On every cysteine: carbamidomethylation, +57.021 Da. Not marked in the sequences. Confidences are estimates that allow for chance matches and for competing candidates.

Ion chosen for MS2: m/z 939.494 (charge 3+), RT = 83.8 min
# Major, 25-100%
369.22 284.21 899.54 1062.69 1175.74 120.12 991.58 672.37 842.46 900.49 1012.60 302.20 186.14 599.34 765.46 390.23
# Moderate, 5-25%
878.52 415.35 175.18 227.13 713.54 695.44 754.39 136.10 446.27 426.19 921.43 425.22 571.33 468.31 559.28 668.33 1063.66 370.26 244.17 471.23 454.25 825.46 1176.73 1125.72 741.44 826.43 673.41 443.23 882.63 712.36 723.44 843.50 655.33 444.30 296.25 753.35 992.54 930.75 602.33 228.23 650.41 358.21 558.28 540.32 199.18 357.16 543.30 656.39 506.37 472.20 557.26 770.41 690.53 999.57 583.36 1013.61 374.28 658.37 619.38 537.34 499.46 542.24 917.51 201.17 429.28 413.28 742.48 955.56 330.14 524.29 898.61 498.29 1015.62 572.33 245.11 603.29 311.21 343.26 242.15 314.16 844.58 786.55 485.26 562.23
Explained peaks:
- 175.18: y1 +R
- 369.22: y3 +PP
- 468.31: y4 +V
- 284.21: y5++ +V
- 695.44: y6 +Q
- 899.54: y8 +GF
- 1012.60: y9 +L
- 1125.72: y10 +I
- 227.13: b2 +(+42.01)-AL
- 314.16: b3 +S
- 443.23: b4 +E
- 557.26: b5 +N
- 672.37: b6 +D
- 955.56: b9 +LGL
- 425.22: b4-H2O
- 199.18: a2
- 825.46: y7-NH3 or b8-NH3
- 842.46: b8 or y7
- 120.12: immonium F
- 136.10: immonium Y
- 370.26: y3 M+1
- 673.41: b6 M+1
- 900.49: y8 M+1
- 1013.61: y9 M+1
Possible peptides:
- (+42.01)-ALSENDLGLLCAGYTAILGFQVVPPR 99%
Modified residues: acetylation on the N-terminus
Elemental formula: C127H202N32O38S
Monoisotopic mass: 2815.4579 Da
Share of listed intensity explained: 32%
Backbone bonds with an ion: 14 of 25
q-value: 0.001
Order taken from the database: A1-L2, L7-L9, L10-A16, G19-F20

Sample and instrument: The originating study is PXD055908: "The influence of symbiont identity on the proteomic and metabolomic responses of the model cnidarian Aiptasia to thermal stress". The biological source of the sample is Exaiptasia diaphana. Recorded for this sample: material: host tissue fraction (symbionts removed). Enzyme used for proteolysis: trypsin. Mass spectrometer Orbitrap Fusion Lumos, fragmentation HCD. MS2 resolution: low (0.5 m/z tolerance).